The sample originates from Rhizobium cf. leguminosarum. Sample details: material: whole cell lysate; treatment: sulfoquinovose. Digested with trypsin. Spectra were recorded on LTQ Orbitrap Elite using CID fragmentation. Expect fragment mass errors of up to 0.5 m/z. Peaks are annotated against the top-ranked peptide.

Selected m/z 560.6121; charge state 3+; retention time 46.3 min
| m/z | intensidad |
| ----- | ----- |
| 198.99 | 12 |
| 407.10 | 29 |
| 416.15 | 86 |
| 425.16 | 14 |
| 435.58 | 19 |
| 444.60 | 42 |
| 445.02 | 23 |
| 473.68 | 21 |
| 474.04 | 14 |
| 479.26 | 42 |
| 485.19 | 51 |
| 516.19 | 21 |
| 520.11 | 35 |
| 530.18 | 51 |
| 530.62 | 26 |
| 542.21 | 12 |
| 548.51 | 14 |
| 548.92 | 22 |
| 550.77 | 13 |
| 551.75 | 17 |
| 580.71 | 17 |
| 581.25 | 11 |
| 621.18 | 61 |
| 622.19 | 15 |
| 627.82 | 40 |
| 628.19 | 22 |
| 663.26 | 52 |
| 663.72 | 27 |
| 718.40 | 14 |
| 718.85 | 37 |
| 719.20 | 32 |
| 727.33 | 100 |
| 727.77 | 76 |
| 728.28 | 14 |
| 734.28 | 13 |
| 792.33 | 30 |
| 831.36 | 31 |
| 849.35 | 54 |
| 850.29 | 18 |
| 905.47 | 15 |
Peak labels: y7(2+) = 416.15, b8(2+) = 425.16, y8(2+) = 444.60, b9(2+) = 473.68, y4 = 520.11, b10(2+) = 530.18, b11(2+) = 580.71, y5 = 621.18, y5 13C = 622.19, y6 = 734.28, b7 = 792.33, y7 = 831.36, b8 = 849.35, b8 13C = 850.29
Potential peptides:
  IDHEPSLGPLTDETR - high, 90%
Modifications: none | Formula: C71H114N20O27 | Calculated mass: 1678.8162 Da | Precursor error: -1.0 ppm | Matched intensity: 39% | Bonds covered: 5 of 14 | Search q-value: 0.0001 | Neutral mass: 1678.814 Da | Stretches of unproven order: I1-L7, D12-R15